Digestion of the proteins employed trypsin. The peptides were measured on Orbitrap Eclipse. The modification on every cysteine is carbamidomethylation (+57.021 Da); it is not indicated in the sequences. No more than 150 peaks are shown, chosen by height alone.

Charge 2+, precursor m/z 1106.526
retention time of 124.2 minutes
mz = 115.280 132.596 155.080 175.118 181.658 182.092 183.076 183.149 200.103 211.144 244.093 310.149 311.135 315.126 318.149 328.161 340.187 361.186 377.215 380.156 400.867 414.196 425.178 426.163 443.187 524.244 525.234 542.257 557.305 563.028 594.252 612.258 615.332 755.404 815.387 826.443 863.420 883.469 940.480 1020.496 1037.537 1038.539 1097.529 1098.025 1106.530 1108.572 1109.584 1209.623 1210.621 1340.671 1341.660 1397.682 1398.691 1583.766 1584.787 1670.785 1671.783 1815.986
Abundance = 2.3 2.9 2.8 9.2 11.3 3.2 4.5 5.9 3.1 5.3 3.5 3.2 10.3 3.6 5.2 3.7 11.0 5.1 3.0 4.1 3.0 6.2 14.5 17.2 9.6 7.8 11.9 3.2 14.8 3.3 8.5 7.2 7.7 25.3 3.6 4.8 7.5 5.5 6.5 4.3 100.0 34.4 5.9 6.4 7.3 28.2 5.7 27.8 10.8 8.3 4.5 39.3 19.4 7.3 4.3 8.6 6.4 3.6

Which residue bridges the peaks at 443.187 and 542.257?
Gap of 99.070 observed, consistent with residue mass 99.068 for valine (V).

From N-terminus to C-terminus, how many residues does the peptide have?
Residues: 22.

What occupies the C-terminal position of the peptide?
That is arginine (R).

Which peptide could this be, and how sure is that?
1. QAQDVSWGMTAPGGAPTPVADR [high, 99%]

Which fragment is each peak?
int. PG	155.080
y1	175.118
b2-H2O	182.092
b2-NH3	183.076
b2	200.103
int. QD	244.093
b3-H2O	310.149
b3-NH3	311.135
b3	328.161
y3	361.186
int. AQDV	414.196
b4-H2O	425.178
b4-NH3	426.163
b4	443.187
b5-H2O	524.244
b5-NH3	525.234
b5	542.257
y5	557.305
b6-NH3	612.258
y7	755.404
y8	826.443
y9	883.469
y10	940.480
y11	1037.537
y11 isotope	1038.539
parent-H2O++	1097.529
parent-H2O++ isotope	1098.025
parent++	1106.530
y12	1108.572
y12 isotope	1109.584
y13	1209.623
y13 isotope	1210.621
y14	1340.671
y15	1397.682
y15 isotope	1398.691
y16	1583.766
y17	1670.785
y17 isotope	1671.783